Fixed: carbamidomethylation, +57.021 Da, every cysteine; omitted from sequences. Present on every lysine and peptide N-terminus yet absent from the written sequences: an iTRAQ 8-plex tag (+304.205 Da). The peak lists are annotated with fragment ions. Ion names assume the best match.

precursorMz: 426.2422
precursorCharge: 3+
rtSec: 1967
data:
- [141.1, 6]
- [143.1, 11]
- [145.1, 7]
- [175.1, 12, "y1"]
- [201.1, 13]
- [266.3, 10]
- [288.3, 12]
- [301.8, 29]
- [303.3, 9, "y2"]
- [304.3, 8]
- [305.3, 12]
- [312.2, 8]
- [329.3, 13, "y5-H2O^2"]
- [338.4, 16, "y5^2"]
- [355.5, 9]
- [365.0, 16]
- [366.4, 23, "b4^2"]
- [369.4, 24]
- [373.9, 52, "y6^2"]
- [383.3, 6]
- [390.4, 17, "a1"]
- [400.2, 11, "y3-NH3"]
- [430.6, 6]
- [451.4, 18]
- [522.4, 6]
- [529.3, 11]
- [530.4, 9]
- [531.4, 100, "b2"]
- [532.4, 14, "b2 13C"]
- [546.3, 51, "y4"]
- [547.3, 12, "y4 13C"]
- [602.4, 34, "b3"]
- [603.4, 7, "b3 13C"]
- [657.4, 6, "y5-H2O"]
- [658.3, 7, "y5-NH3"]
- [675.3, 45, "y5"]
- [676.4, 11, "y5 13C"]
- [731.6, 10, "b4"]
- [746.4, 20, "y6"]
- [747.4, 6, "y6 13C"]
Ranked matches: {"LLAEENQR": 0.99}
Modifications: only the fixed ones
Calculated monoisotopic mass: 1275.7090 Da
Precursor error: -3.3 ppm
Explained intensity: 68%
Bond coverage: 5 of 7
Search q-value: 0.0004
Order not fixed by the main ion series: L1-L2, E5-N6

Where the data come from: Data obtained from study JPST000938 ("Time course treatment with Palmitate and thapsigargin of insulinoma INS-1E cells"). This one is from Rattus rattus. Sample details: material: INS-1E insulinoma cells; strain: INS-1E. The digestion used trypsin. Fragmentation was carried out by CID, with LTQ Orbitrap Velos as the instrument. Fragment tolerance: 0.5 m/z.